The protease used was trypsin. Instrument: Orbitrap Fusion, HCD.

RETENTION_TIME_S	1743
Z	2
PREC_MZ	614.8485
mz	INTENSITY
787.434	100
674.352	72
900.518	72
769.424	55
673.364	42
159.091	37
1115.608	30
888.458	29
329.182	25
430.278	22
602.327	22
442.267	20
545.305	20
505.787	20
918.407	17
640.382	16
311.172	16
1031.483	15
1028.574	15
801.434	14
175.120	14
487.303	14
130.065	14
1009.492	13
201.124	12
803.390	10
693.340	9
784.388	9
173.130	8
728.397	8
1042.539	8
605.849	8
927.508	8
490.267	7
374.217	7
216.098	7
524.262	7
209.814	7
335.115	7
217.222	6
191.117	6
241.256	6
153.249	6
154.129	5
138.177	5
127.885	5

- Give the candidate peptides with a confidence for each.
  ISQLIEDGVVR [high, 99%]

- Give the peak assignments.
  175.120: y1, 430.278: y4, 545.305: y5, 674.352: y6, 787.434: y7, 900.518: y8, 1028.574: y9, 1115.608: y10, 201.124: b2, 329.182: b3, 442.267: b4, 769.424: y7-H2O, 505.787: y9-H2O++, 311.172: b3-H2O, 173.130: a2, 605.849: prec-H2O++, 216.098: SQ internal

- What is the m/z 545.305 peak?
  The ion observed at m/z 545.305 is y5. It represents the last 5 residues (DGVVR), charge 1+.

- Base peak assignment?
  At m/z 787.434: y7, corresponding to the last 7 residues (IEDGVVR), charge 1+.